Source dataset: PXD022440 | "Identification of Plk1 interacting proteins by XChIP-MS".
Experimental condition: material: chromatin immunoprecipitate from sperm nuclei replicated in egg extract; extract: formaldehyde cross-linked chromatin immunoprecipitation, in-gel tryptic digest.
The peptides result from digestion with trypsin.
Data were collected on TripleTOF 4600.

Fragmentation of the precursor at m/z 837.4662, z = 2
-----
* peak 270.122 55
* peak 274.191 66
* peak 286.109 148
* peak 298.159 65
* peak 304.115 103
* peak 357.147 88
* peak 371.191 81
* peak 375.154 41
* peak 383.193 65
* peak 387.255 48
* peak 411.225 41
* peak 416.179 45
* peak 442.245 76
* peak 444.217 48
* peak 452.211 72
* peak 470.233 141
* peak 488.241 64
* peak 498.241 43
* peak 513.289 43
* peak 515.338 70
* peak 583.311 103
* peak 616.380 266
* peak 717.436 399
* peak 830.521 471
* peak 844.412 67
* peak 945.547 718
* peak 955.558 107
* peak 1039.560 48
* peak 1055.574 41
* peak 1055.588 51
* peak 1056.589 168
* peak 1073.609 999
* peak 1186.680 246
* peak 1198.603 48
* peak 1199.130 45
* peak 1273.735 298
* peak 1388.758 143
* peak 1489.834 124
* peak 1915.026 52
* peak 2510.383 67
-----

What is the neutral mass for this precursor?
Mass (neutral) 1672.918 Da, computed as (m/z − 1.00728) × 2.

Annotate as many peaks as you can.
m/z 274.191: y2
m/z 375.154: internal ATDS
m/z 383.193: b4-H2O
m/z 444.217: internal DSLQ
m/z 470.233: b5-H2O
m/z 488.241: b5
m/z 515.338: y4
m/z 583.311: b6-H2O
m/z 616.380: y5
m/z 717.436: y6
m/z 830.521: y7
m/z 844.412: b8
m/z 945.547: y8
m/z 1055.588: y9-H2O
m/z 1056.589: y9-NH3
m/z 1073.609: y9
m/z 1273.735: y11
m/z 1388.758: y12

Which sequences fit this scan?
IATDSLQDLTTQLVR 99%